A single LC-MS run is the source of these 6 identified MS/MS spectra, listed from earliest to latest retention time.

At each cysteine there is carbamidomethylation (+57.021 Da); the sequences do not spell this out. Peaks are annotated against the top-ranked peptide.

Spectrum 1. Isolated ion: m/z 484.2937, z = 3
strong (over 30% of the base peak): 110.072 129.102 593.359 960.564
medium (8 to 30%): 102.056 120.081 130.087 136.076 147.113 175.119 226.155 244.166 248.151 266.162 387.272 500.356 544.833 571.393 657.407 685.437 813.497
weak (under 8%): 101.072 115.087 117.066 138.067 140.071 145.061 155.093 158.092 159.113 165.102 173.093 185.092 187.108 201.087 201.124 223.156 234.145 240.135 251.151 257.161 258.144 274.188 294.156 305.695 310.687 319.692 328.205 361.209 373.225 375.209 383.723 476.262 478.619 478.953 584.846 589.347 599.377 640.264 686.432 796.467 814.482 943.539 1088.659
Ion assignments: 175.119 = y1+ | 274.188 = y2+ | 387.272 = y3+ | 500.356 = y4+ | 571.393 = y5+ | 158.092 = y1-NH3+ | 257.161 = y2-NH3+ | 478.619 = parent-NH3+++ | 102.056 = immonium E | 478.953 = parent-NH3+++ isotope
Proposed sequence: LLAAVPEADALLVR, strong
Chemical formula: C66H115N17O19 | Mass error: +2.6 ppm | Source protein: D-3-phosphoglycerate dehydrogenase (serA, P9WNX3)

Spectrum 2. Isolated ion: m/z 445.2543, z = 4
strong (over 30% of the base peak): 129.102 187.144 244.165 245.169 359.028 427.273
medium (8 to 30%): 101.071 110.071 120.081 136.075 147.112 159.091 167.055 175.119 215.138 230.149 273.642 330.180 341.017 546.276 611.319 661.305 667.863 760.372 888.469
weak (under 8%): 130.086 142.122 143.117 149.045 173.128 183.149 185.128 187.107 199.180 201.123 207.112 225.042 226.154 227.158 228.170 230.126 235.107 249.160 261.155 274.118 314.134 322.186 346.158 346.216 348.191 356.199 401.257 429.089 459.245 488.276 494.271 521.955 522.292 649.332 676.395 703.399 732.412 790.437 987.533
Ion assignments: 175.119 = y1+ | 322.186 = y2+ | 459.245 = y3+ | 230.126 = y3++ | 546.276 = y4+ | 273.642 = y4++ | 661.305 = y5+ | 760.372 = y6+ | 888.469 = y7+ | 987.533 = y8+ | 494.271 = y8++ | 611.319 = y10++ | 667.863 = y11++ | 488.276 = y12+++ | 521.955 = y13+++ | 215.138 = b2+ | 187.144 = a2+ | 330.180 = int. LSF-H2O | 348.191 = int. LSF | 110.071 = immonium H | 120.081 = immonium F | 522.292 = y13+++ isotope
Proposed sequence: TITKLSFVKVDSHFR, very strong
Chemical formula: C82H132N22O22 | Mass error: -0.3 ppm | Source protein: Alpha-2-macroglobulin (A2M, P01023)

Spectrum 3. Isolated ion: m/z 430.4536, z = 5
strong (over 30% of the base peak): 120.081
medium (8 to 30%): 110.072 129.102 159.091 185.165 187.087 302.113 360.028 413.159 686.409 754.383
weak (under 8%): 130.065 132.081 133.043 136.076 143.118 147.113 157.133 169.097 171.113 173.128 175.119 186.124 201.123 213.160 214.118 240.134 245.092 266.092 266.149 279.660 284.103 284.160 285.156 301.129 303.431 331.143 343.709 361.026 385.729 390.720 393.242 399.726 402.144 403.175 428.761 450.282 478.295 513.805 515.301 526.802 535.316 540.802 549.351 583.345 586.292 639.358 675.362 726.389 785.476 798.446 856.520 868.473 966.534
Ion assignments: 147.113 = y1+ | 450.282 = y3+ | 549.351 = y4+ | 686.409 = y5+ | 343.709 = y5++ | 785.476 = y6+ | 393.242 = y6++ | 856.520 = y7+ | 428.761 = y7++ | 478.295 = y8++ | 535.316 = y9++ | 213.160 = b2+ | 798.446 = b8+ | 399.726 = b8++ | 966.534 = b10+ | 129.102 = y1-H2O+ | 526.802 = y9-NH3++ | 583.345 = y10-NH3++ | 390.720 = b8-H2O++ | 185.165 = a2+ | 143.118 = int. AV-CO | 169.097 = int. PA | 171.113 = int. AV | 186.124 = int. NV-CO | 214.118 = int. NV | 285.156 = int. NVA | 110.072 = immonium H | 120.081 = immonium F
Proposed sequence: VLDAVRGSPAINVAVHVFRK, very strong
Chemical formula: C97H162N30O25 | Mass error: -0.5 ppm | Source protein: Transthyretin (TTR, P02766)

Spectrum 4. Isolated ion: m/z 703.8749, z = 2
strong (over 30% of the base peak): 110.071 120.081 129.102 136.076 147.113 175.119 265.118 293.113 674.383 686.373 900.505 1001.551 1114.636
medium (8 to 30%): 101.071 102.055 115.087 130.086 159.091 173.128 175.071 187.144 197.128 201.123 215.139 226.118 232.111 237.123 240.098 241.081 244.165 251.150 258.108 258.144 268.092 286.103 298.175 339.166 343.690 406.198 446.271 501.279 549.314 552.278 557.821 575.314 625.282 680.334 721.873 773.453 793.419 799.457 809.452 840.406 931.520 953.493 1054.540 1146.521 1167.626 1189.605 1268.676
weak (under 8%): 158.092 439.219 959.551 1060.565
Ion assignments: 175.119 = y1+ | 549.314 = y4+ | 686.373 = y5+ | 343.690 = y5++ | 799.457 = y6+ | 900.505 = y7+ | 1001.551 = y8+ | 501.279 = y8++ | 1114.636 = y9+ | 557.821 = y9++ | 293.113 = b2+ | 406.198 = b3+ | 158.092 = y1-NH3+ | 265.118 = a2+ | 187.144 = int. IT-CO | 197.128 = int. IT-H2O | 215.139 = int. IT | 251.150 = int. IH | 102.055 = immonium E | 110.071 = immonium H | 120.081 = immonium F | 136.076 = immonium Y
Proposed sequence: YEITTIHNLFR, very strong
Chemical formula: C65H99N17O18 | Mass error: -0.1 ppm | Source protein: Heparin cofactor 2 (SERPIND1, P05546)

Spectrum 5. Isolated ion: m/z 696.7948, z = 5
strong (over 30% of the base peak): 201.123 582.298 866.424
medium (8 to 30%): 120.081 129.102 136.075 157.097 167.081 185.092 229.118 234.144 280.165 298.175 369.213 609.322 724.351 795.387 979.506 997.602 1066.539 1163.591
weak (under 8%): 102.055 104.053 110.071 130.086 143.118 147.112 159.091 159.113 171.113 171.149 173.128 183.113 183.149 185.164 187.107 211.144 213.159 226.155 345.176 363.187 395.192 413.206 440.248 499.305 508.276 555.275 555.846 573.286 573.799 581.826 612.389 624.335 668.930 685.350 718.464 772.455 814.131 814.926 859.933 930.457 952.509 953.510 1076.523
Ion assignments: 147.112 = y1+ | 772.455 = y7+ | 997.602 = y9+ | 499.305 = y9++ | 555.846 = y10++ | 612.389 = y11++ | 668.930 = y12++ | 718.464 = y13++ | 814.131 = y22+++ | 171.113 = b2+ | 685.350 = b7+ | 129.102 = y1-H2O+ | 130.086 = y1-NH3+ | 201.123 = y2-NH3+ | 143.118 = a2+ | 102.055 = immonium E | 104.053 = immonium M | 120.081 = immonium F
Proposed sequence: VAEGTQVLELPFKGDDITMVLILPKPEKSLAK, strong
Chemical formula: C159H267N37O47S | Mass error: +0.4 ppm | Source protein: Antithrombin-III (SERPINC1, P01008)

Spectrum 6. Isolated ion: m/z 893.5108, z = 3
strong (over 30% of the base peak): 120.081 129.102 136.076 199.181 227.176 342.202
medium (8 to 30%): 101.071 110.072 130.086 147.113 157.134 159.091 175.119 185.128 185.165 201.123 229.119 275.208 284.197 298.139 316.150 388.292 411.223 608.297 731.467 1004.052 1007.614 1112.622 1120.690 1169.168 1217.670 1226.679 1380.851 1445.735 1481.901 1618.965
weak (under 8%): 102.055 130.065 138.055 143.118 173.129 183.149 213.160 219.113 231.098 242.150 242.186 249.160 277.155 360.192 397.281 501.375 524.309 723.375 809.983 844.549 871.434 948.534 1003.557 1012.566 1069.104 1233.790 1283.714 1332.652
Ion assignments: 147.113 = y1+ | 275.208 = y2+ | 388.292 = y3+ | 501.375 = y4+ | 731.467 = y6+ | 844.549 = y7+ | 1007.614 = y8+ | 1120.690 = y9+ | 1233.790 = y10+ | 1380.851 = y11+ | 1481.901 = y12+ | 1618.965 = y13+ | 809.983 = y13++ | 948.534 = y15++ | 1012.566 = y16++ | 1069.104 = y17++ | 1112.622 = y18++ | 1169.168 = y19++ | 1226.679 = y20++ | 227.176 = b2+ | 342.202 = b3+ | 1445.735 = b12+ | 723.375 = b12++ | 129.102 = y1-H2O+ | 130.086 = y1-NH3+ | 1003.557 = y16-H2O++ | 1004.052 = y16-NH3++ | 1217.670 = y20-H2O++ | 524.309 = b5-H2O+ | 199.181 = a2+ | 173.129 = int. LS-CO | 201.123 = int. LS | 229.119 = int. ID | 231.098 = int. TE | 242.150 = int. IQ | 242.186 = int. LK | 249.160 = int. IY-CO | 277.155 = int. IY | 298.139 = int. DLS-H2O | 316.150 = int. DLS | 101.071 = immonium Q | 102.055 = immonium E | 110.072 = immonium H | 120.081 = immonium F | 136.076 = immonium Y
Proposed sequence: LIDLSIQNYHTFLIYITELLKK, very strong
Chemical formula: C128H204N28O34 | Mass error: +0.4 ppm | Source protein: Apolipoprotein B-100 (APOB, P04114)

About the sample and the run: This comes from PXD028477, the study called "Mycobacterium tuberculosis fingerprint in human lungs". The study covers Homo sapiens and Mycobacterium tuberculosis H37Rv. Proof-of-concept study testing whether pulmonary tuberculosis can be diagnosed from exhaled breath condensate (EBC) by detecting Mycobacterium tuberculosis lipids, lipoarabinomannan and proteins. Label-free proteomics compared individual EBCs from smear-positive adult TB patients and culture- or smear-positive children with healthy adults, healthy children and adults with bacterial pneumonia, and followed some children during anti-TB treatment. Sample conditions: material: exhaled breath condensate; extract: total protein, trypsin digest. The digesting enzyme was trypsin. Acquisition instrument: Q Exactive HF-X.